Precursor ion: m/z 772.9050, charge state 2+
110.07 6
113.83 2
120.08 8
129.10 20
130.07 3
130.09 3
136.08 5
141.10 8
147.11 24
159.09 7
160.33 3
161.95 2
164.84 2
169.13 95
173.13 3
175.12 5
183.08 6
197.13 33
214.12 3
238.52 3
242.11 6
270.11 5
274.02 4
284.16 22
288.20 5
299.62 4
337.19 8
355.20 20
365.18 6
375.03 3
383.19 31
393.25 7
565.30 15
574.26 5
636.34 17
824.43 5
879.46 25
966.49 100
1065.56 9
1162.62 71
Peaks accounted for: y1 +K (147.11), y3 +FV (393.25), y5 +GD (565.30), y6 +A (636.34), y9 +GSV (879.46), y10 +S (966.49), y11 +V (1065.56), y12 +P (1162.62), b2 +(-17.03)-QA (183.08), b3 +S (270.11), b4 +L (383.19), y1-H2O (129.10), y1-NH3 (130.09), b4-H2O (365.18), a3 (242.11), a4 (355.20), int PV-CO (169.13), int PV (197.13), int PVS (284.16), Imm-F (120.08)
Proposed peptide: (-17.03)-QASLPVSGSVAGDFVK
Certainty: 0.99
PTMs: cyclisation to pyroglutamate on the N-terminus | Calculated monoisotopic mass: 1543.7882 Da | Protein: Serine/threonine-protein kinase WNK2 (WNK2, Q9Y3S1) | Species: Homo sapiens | Neutral mass: 1543.795 Da

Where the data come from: The sample comes from Homo sapiens. The proteins were cleaved with trypsin. MS2 fragmentation method: HCD.